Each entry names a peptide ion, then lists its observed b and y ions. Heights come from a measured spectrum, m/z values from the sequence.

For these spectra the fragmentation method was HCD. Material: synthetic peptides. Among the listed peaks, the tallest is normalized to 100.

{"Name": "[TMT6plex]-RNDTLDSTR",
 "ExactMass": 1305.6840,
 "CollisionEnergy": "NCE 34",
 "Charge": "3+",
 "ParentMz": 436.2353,
 "mz_values": [175.1190,193.6393,250.6608,276.1666,308.1742,358.6981,363.1987,386.2713,415.2401,472.7536,478.2256,516.2696,566.7935,591.3097,692.3574,807.3843],
 "intensity_values": [17,4,4,3,100,6,30,2,5,40,25,9,5,13,31,2],
 "ion": ["y1+","b1++","b2++","y2+","b3++","b4++","y3+","b1+","b5++","b6++","y4+","b7++","b8++","y5+","y6+","y7+"]}

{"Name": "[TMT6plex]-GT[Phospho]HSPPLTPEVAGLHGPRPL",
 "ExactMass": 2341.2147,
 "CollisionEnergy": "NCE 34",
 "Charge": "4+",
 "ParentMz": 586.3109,
 "mz_values": [229.1547,303.1359,338.6981,346.6519,395.1783,414.9033,423.7509,443.7047,459.2694,468.2057,482.3085,508.8036,518.6315,539.3300,550.9824,573.3250,621.8513,663.8182,672.3751,676.3889,692.2966,728.9172,777.4435,789.4730,825.9699,846.4944,886.4022,917.5316,1016.6000,1242.6953,1343.7430],
 "intensity_values": [3,23,65,24,12,12,11,4,14,4,15,15,12,53,100,13,52,16,31,35,16,8,26,4,32,17,6,16,9,23,4],
 "ion": ["y2+","b3++","y6++","b4++","b5++","y12+++","y8++","b6++","y9++","b2+","y4+","y10++","y15+++","y5+","y16+++","y11++","y12++","b10++","y13++","y6+","b4+","y14++","y15++","y7+","y16++","y8+","b6+","y9+","y10+","y12+","y13+"]}

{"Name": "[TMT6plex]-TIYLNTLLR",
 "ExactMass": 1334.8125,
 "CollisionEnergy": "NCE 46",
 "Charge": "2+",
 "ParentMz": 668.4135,
 "mz_values": [175.1190,288.2030,331.2179,401.2871,444.3019,502.3347,607.3653,616.3777,720.4493,729.4617,834.4922,892.5251,935.5400,1005.6091],
 "intensity_values": [100,12,60,10,70,7,95,7,44,7,38,14,11,6],
 "ion": ["y1+","y2+","b1+","y3+","b2+","y4+","b3+","y5+","b4+","y6+","b5+","y7+","b6+","y8+"]}

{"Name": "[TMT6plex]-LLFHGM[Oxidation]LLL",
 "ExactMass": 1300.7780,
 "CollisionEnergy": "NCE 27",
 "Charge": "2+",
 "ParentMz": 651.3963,
 "mz_values": [245.1860,343.2543,370.7365,399.2472,456.3383,472.7649,529.3069,562.3269,585.8489,603.4067,699.3858,740.4656,797.4871,944.5225],
 "intensity_values": [3,1,1,5,1,43,100,1,92,4,1,9,2,1],
 "ion": ["y2+","b1+","b4++","b5++","b2+","b6++","b7++","y5+","b8++","b3+","y6+","b4+","b5+","b6+"]}

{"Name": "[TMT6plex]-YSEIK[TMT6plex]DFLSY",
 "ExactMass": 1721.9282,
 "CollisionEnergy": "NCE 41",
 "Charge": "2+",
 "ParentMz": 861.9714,
 "mz_values": [182.0812,269.1132,393.2336,480.2656,540.3287,597.8422,609.3082,671.3764,722.3922,727.9184,771.4344,1001.5505,1114.6345,1194.6770,1243.6771,1330.7092],
 "intensity_values": [2,3,22,15,7,100,54,15,17,5,2,7,3,3,1,4],
 "ion": ["y1+","y2+","b1+","b2+","b5++","b6++","b3+","b7++","b4+","b8++","b9++","y6+","y7+","b6+","y8+","y9+"]}

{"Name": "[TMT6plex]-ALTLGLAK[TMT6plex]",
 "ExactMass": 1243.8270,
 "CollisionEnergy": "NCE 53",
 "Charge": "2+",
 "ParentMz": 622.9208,
 "mz_values": [301.2073,376.2757,414.2914,447.3128,515.3391,560.3969,617.4184,628.4232,685.4446,730.5024],
 "intensity_values": [100,21,43,13,27,3,6,6,11,2],
 "ion": ["b1+","y1+","b2+","y2+","b3+","y3+","y4+","b4+","b5+","y5+"]}